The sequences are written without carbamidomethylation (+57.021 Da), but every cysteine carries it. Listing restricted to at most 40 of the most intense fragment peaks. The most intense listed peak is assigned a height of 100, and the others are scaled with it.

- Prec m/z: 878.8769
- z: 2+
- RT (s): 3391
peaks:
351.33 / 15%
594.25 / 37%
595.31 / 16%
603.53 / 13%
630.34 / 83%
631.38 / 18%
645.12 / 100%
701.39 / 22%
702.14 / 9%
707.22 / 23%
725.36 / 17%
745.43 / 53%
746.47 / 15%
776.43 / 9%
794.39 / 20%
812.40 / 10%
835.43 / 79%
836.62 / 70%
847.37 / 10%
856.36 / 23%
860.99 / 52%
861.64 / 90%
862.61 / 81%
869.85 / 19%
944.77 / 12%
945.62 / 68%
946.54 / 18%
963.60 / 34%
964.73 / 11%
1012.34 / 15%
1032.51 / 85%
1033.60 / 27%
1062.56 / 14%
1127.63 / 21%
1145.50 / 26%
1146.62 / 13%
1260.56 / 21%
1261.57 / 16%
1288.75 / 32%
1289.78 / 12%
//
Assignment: EGFYDLSAEDPYGCK[Label:13C(6)]
Certainty: 90%
Competing matches: none
Elemental formula: C71[13C]6H107N17O28S | Calculated mass: 1755.7393 Da | Precursor error: -0.1 ppm | Bond coverage: 6 of 14 | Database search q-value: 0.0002 | Taxon: Mus musculus | Neutral mass: 1755.739 Da | Residues the ladder does not order: E1-Y4, A8-E9, P11-K15
Interpreted peaks:
630.34: y5
745.43: y6 +D
945.62: y8 +AE
1032.51: y9 +S
1145.50: y10 +L
1260.56: y11 +D
725.36: b6
812.40: b7 +S
1012.34: b9 +AE
856.36: y7-H2O
594.25: b5-H2O
707.22: b6-H2O
794.39: b7-H2O
1127.63: b10 or y10-H2O
869.85: parent-H2O^2
595.31: b5-H2O iso1
631.38: y5 iso1
746.47: y6 iso1
946.54: y8 iso1
1033.60: y9 iso1
1146.62: y10 iso1
1261.57: y11 iso1

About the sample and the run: Species sampled: Mus musculus. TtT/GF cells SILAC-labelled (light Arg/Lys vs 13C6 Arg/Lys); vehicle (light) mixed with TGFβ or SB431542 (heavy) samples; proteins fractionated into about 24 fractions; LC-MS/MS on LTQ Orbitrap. Experimental condition: strain: TtT/GF; material: cultured cells; silac mix: vehicle (light) and TGFβ (heavy); fraction: fraction 1. Digested with trypsin. Instrument = LTQ Orbitrap. Fragment masses are of low resolution, good to about 0.5 m/z.